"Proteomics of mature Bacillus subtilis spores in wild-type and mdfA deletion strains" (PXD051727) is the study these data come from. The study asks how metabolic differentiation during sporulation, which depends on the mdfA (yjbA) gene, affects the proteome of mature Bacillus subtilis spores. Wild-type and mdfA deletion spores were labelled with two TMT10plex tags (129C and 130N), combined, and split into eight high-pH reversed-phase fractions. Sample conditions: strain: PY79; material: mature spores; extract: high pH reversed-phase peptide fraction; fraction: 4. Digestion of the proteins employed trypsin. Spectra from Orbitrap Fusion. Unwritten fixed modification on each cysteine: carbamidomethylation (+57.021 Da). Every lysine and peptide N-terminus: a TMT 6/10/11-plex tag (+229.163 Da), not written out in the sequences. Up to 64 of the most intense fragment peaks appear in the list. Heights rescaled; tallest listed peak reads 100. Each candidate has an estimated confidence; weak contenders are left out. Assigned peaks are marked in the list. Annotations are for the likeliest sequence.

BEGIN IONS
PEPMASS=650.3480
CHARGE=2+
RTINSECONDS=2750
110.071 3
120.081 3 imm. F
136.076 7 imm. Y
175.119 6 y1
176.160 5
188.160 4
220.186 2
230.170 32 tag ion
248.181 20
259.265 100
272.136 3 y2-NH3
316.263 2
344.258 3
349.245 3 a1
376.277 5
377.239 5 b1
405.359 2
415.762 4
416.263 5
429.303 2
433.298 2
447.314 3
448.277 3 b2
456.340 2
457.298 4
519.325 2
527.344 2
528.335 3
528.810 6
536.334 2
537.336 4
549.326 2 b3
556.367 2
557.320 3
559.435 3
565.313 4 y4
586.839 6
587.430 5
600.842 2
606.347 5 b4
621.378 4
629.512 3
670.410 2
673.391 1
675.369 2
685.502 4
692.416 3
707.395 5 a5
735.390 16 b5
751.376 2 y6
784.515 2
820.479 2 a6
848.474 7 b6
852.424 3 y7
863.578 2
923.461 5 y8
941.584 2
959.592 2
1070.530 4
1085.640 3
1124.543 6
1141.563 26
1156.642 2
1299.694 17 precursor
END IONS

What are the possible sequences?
{"FATGELYNR": "99%"}